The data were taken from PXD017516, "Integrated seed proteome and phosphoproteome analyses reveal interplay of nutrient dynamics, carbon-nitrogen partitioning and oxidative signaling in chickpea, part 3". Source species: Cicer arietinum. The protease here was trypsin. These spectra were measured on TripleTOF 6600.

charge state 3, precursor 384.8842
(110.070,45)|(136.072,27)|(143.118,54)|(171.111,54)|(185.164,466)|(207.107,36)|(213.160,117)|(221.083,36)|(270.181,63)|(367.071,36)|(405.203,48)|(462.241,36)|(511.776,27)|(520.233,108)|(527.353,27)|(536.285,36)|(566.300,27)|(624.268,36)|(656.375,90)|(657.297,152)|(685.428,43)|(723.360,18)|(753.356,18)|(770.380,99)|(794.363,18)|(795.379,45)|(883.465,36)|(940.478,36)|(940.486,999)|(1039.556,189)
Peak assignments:
520.23 → y5
657.30 → y6 +H
770.38 → y7 +L
883.47 → y8 +I
940.49 → y9 +G
1039.56 → y10 +V
213.16 → b2 +LV
270.18 → b3 +G
753.36 → y7-NH3
185.16 → a2
110.07 → imm H
Proposed peptides: {"LVGILHDSGNK": 0.99}
Modifications: none | Chemical formula: C50H85N15O16 | Calculated mass: 1151.6299 Da | Precursor mass error: +0.8 ppm | Explained intensity: 76% | Bonds covered: 6 of 10 | Species: Cicer arietinum | Observed mass: 1151.631 Da | Residues the ladder does not order: D7-K11